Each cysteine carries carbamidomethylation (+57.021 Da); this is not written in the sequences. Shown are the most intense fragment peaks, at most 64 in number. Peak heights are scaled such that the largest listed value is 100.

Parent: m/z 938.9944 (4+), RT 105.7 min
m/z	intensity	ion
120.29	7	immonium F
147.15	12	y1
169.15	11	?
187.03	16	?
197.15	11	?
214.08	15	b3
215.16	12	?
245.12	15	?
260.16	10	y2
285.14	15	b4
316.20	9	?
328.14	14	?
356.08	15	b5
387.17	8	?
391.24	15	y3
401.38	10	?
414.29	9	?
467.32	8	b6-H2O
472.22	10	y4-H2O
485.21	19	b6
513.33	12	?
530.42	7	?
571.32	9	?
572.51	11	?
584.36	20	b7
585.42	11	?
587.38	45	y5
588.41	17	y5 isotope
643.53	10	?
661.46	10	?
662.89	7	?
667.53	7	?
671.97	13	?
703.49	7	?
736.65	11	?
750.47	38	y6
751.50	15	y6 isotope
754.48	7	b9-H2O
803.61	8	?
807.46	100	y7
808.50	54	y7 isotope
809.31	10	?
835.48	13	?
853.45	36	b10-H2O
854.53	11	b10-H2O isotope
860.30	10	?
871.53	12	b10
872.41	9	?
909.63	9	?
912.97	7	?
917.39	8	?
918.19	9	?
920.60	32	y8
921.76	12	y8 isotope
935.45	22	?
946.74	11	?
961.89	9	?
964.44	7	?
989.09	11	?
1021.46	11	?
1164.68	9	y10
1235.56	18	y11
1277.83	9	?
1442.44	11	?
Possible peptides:
1. AAAAAEVSTVPGFLGVIESPEHAVTIADEIGYPVMIK (prob. 90%)
Mods: none
Calculated monoisotopic mass: 3751.9383 Da
Mass error: +2.7 ppm
Bond coverage: 15 of 36
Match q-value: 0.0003
Source protein: propionyl-CoA carboxylase (pccA, Q84FZ0)
Position in protein: 122-158
Measured neutral mass: 3751.948 Da
Residues the ladder does not order: S8-V10, P11-I26, D28-E29, P33-V34

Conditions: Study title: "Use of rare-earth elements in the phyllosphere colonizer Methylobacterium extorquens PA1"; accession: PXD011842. Sampled organism(s): Methylorubrum extorquens PA1. The sample: strain: PA1; material: bacterial cells. Proteolysis was carried out with trypsin. Setup: Orbitrap Fusion, HCD. MS2 resolution: low (0.5 m/z tolerance).